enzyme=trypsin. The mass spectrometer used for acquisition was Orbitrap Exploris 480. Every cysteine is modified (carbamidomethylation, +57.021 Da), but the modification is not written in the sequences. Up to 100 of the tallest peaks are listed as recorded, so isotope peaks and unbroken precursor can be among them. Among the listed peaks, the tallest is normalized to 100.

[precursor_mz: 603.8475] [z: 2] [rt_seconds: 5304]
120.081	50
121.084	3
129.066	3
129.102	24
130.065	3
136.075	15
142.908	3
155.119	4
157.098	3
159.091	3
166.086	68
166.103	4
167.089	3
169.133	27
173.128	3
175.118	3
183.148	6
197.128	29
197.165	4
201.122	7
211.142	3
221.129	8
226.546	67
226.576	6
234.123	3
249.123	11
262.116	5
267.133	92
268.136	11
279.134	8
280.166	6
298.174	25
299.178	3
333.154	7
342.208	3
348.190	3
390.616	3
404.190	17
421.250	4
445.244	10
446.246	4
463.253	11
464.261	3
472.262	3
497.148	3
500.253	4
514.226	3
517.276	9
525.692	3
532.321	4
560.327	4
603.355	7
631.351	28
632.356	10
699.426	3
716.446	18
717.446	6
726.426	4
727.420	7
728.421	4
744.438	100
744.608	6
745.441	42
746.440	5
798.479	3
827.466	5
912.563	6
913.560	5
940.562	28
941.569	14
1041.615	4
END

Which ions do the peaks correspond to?
120.081 imm. F, 121.084 imm. F iso1, 166.086 y1, 167.089 y1 iso1, 169.133 int(PV-CO), 173.128 int(VT-CO), 197.128 int(PV), 201.122 int(VT), 211.142 b2-NH3, 234.123 int(NF-CO), 249.123 y2-H2O, 262.116 int(NF), 267.133 y2, 268.136 y2 iso1, 280.166 int(PVT-H2O), 298.174 int(PVT), 299.178 int(PVT) iso1, 333.154 int(NFA), 342.208 b3, 348.190 y3-H2O, 404.190 int(NFAA), 421.250 b8++, 445.244 y4-H2O, 446.246 y4-H2O iso1, 463.253 y4, 464.261 y4 iso1, 472.262 b4-NH3, 532.321 a5, 560.327 b5, 603.355 a6, 631.351 b6, 632.356 b6 iso1, 716.446 a7, 717.446 a7 iso1, 726.426 b7-H2O, 727.420 b7-NH3, 728.421 b7-NH3 iso1, 744.438 b7, 745.441 b7 iso1, 746.440 b7 iso2, 912.563 a9, 913.560 a9 iso1, 940.562 b9, 941.569 b9 iso1, 1041.615 b10

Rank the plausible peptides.
KVNFAALPVTF - 99%

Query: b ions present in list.
b3, b5, b6, b7, b8, b9 and b10.

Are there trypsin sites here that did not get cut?
After K1; 1 in total.

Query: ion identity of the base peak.
The ion b7 gives the peak at m/z 744.438; it corresponds to the first 7 residues (KVNFAAL), charge 1+.

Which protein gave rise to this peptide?
ABC transporter substrate-binding protein (CBS1_09560, A0AAE5XD45), residues 71 to 81.